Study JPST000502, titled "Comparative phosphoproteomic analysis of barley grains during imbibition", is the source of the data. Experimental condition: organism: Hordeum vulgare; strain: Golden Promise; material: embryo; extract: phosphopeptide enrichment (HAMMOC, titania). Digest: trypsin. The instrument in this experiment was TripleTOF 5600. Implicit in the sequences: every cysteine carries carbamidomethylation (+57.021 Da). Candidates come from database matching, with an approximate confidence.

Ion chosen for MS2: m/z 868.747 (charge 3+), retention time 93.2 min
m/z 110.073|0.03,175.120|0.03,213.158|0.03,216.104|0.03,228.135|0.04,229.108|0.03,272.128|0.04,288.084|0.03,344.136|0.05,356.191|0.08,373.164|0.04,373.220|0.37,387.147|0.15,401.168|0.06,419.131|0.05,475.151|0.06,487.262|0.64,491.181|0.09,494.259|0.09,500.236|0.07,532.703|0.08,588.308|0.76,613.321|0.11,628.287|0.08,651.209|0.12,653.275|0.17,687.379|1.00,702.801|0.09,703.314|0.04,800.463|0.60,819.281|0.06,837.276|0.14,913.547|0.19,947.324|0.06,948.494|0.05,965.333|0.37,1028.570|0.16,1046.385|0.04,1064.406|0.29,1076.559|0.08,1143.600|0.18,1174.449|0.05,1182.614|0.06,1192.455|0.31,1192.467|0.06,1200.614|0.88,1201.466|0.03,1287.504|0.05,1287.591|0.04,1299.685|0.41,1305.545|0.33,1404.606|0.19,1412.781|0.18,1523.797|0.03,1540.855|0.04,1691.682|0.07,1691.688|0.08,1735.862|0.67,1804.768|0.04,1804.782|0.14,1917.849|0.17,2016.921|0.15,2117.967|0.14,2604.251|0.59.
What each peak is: {"175.12": "y(1)", "373.22": "y(3)", "487.26": "y(4)", "588.31": "y(5)", "687.38": "y(6)", "800.46": "y(7)", "913.55": "y(8)", "1028.57": "y(9)", "1143.60": "y(10)", "1200.61": "y(11)", "1299.69": "y(12)", "1412.78": "y(13)", "1540.86": "y(14)", "491.18": "b(4)", "651.21": "b(5)", "837.28": "b(7)", "965.33": "b(8)", "1064.41": "b(9)", "1192.46": "b(10)", "1305.55": "b(11)", "1404.61": "b(12)", "1691.69": "b(15)", "1804.77": "b(16)", "1917.85": "b(17)", "2016.92": "b(18)", "2117.97": "b(19)", "356.19": "y(3)-NH3", "1182.61": "y(11)-H2O", "1523.80": "y(14)-NH3", "947.32": "b(8)-H2O", "1046.39": "b(9)-H2O", "1174.45": "b(10)-H2O", "213.16": "IV internal", "228.14": "QV internal", "288.08": "GDD internal", "401.17": "GDDL internal"}
Matches:
#1 MTEECGEQVQIVGDDLLVTNPTR (confidence 99%)
Modified residues: only the fixed ones
Elemental formula: C107H178N30O41S2
Intensity explained: 73%
Backbone bonds with an ion: 17 of 22
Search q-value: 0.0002
Order not shown by the fragments: M1-E4, G6-E7, P21-T22